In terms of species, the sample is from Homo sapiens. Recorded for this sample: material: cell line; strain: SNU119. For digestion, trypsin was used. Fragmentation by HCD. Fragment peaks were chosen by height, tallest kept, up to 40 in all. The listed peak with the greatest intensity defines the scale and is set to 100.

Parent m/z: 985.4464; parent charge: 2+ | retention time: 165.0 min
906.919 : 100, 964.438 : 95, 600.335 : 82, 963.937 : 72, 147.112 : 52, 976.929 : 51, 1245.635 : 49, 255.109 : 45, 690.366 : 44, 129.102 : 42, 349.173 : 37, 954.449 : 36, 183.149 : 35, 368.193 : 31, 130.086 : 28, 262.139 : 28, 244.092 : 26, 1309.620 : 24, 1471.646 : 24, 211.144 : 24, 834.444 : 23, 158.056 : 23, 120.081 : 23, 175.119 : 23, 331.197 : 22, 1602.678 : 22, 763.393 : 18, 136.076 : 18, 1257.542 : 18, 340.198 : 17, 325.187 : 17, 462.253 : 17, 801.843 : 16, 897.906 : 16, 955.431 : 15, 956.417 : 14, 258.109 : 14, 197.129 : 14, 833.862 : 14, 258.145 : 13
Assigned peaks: {"y1 +K": 147.11, "y2 +D": 262.14, "y3 +S": 349.17, "y4 +L": 462.25, "y7 +RSE": 834.44, "y12": 1471.65, "y13 +M": 1602.68, "y13^2": 801.84, "y15^2 +PI": 906.92, "b1 +(+43.01)-N": 158.06, "b2 +P": 255.11, "b3 +I": 368.19, "y1-H2O": 129.10, "y1-NH3": 130.09, "y15-H2O^2": 897.91, "a3": 340.20, "prec-NH3^2": 976.93, "internal-PI-CO": 183.15, "internal-PI": 211.14, "imm F": 120.08}
Candidates, best first:
* (+43.01)-NPIMSQC(+57.02)FDRSELSDK (very strong, 99%)
Molecular formula: C80H128N24O30S2
Calculated monoisotopic mass: 1968.8670 Da
Error: +5.7 ppm
Bond coverage: 9 of 15
From protein: Unconventional myosin-Ic (MYO1C, O00159)
Protein positions: 579-594
Taxon: Homo sapiens
Order not shown by the fragments: S5-D9, R10-E12